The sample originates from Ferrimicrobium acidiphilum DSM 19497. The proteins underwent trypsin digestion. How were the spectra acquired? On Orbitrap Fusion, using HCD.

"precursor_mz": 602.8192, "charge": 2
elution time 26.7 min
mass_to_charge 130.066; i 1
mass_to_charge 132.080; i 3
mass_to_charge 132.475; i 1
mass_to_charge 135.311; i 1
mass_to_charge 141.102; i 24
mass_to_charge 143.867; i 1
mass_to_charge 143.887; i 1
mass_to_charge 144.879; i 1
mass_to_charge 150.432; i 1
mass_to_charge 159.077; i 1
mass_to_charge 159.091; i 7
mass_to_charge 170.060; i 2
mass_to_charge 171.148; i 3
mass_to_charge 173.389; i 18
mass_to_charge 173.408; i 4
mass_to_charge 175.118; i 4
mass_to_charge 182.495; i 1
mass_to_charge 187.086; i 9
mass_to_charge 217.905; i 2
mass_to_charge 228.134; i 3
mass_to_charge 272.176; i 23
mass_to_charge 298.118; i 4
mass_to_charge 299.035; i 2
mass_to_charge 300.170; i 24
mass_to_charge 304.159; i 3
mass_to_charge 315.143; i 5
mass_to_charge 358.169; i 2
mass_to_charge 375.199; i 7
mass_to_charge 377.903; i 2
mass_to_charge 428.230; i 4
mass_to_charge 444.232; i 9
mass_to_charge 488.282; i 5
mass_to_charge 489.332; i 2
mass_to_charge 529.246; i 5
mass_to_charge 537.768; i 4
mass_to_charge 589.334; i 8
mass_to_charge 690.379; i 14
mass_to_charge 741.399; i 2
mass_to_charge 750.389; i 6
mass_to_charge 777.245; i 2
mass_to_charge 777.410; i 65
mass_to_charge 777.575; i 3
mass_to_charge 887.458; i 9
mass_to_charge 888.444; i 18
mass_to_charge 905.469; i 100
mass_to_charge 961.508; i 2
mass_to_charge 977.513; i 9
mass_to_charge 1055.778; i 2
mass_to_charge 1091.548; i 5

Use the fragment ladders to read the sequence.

The precursor m/z of 602.8192 at charge 2+ translates to a neutral mass of 1203.624 Da.

y ions read from the C-terminal end; the starting point is water plus a proton (19.018):
y1 175.118: +156.100 = R
y2 304.159: +129.041 = E
y3 375.199: +71.040 = A
y4 488.282: +113.083 = L/I
y5 589.334: +101.052 = T
y6 690.379: +101.045 = T
y7 777.410: +87.031 = S
y8 905.469: +128.059 = Q
y9 1091.548: +186.079 = W
The whole peptide (MH+) lies 113.08 above the last y ion, matching L/I

With a proton (1.007) as the starting point, the b ladder from the N-terminus reads:
b2 300.170: +299.163 = tentatively L/I + W, order unknown
b3 428.230: +128.060 = Q

We match the spectrum to LWQSTTLAER, calculated mass 1203.625 Da. These steps cannot tell L from I.

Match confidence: 99%
Fragment ions:
- 159.091: immonium W
- 175.118: y1
- 272.176: a2
- 300.170: b2
- 304.159: y2
- 315.143: int WQ
- 358.169: y3-NH3
- 375.199: y3
- 428.230: b3
- 444.232: y8-H2O 2+
- 488.282: y4
- 537.768: y9-NH3 2+
- 589.334: y5
- 690.379: y6
- 777.410: y7
- 887.458: y8-H2O
- 888.444: y8-NH3
- 905.469: y8
- 1091.548: y9